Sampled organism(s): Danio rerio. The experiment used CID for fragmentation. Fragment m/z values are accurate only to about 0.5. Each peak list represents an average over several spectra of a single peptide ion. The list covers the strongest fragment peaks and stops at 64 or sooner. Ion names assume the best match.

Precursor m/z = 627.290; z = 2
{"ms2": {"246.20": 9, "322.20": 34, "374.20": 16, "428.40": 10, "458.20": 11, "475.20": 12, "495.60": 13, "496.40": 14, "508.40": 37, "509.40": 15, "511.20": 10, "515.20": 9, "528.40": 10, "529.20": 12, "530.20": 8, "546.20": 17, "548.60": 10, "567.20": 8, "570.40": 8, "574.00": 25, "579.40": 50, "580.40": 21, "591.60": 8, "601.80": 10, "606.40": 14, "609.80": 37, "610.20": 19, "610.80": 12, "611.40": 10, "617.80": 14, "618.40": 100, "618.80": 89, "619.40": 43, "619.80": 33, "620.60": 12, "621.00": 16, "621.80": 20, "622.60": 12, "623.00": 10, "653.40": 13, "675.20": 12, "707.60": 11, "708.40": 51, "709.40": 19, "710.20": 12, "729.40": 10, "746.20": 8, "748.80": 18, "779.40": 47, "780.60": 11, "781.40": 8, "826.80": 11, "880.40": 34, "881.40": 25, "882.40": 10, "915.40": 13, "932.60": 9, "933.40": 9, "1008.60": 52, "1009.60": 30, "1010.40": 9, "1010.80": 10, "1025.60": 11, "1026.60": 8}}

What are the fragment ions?
- 246.20: b2
- 322.20: y2
- 374.20: b3
- 458.20: b4-NH3
- 475.20: b4
- 508.40: y3
- 509.40: y3 isotope
- 529.20: b5-NH3
- 546.20: b5
- 570.40: y9++
- 579.40: y4
- 580.40: y4 isotope
- 618.40: parent-H2O++
- 675.20: b6
- 708.40: y5
- 709.40: y5 isotope
- 729.40: b7-NH3
- 746.20: b7
- 779.40: y6
- 780.60: y6 isotope
- 880.40: y7
- 881.40: y7 isotope
- 915.40: b8-NH3
- 932.60: b8
- 1008.60: y8
- 1009.60: y8 isotope

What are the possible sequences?
NMQTAEAWFR
Probability: 99%
Next best: none in contention

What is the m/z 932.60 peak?
The peak at m/z 932.60 belongs to b8, i.e. the first 8 residues (NMQTAEAW), charge 1+.

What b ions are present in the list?
b2, b3, b4, b5, b6, b7 and b8.

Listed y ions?
y2, y3, y4, y5, y6, y7, y8 and y9.